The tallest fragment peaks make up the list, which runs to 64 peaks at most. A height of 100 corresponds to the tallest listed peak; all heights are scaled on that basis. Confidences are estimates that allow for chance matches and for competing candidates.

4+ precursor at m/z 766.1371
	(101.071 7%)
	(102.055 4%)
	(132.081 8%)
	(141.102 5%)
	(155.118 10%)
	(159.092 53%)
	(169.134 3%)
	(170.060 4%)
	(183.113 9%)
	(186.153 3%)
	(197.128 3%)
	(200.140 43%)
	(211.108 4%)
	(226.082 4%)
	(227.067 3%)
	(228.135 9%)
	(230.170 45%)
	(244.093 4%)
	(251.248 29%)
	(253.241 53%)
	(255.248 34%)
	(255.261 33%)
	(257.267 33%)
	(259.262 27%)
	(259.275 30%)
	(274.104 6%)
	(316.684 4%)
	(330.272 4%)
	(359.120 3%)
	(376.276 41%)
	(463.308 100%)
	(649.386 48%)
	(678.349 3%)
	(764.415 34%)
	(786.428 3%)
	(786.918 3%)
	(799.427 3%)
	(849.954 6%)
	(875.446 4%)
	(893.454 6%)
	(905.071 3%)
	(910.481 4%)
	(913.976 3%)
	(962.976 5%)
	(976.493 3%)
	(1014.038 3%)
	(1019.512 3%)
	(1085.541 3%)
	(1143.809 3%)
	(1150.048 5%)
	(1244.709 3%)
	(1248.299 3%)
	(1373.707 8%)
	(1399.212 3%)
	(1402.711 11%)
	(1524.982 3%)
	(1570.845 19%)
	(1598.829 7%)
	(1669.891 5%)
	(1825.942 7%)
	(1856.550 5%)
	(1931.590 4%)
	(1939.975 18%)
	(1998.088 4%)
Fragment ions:
101.071 imm. Q
102.055 imm. E
159.092 imm. W
169.134 internal PV-CO
197.128 internal PV
200.140 a2
211.108 b2-NH3
228.135 b2
230.170 intact tag
244.093 internal QD
316.684 y3-NH3^2
359.120 internal NED
376.276 y1
463.308 y2
649.386 y3
764.415 y4
875.446 y5-H2O
893.454 y5
1019.512 b16-NH3^2
1402.711 b10
1570.845 a12
1598.829 b12
1825.942 b14
Possible peptides:
1) NLQSDDRESK[+229.1629]PVVQDNNEDWSK[+229.1629]	0.90
PTMs: a TMT 6/10/11-plex tag on K10 and a TMT 6/10/11-plex tag on K22; Error: +1.3 ppm; Backbone bonds with an ion: 9 of 21; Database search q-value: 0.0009; Organism: Mytilus galloprovincialis; Stretches of unproven order: N1-L2, Q3-K10, P11-V12, V13-Q14, D15-N17

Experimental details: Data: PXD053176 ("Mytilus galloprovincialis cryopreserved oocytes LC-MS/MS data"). In terms of species, the sample is from Mytilus galloprovincialis. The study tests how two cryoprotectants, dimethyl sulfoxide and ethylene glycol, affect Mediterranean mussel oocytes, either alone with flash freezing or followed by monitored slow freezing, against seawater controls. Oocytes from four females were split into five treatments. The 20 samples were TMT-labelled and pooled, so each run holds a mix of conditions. The sample: material: oocytes; multiplexed conditions: seawater control, DMSO 1.5 M, ethylene glycol 1.5 M, each cryoprotectant with flash freezing or monitored slow freezing; fraction: 2. The digestion used trypsin. Acquisition was done on LTQ Orbitrap Elite.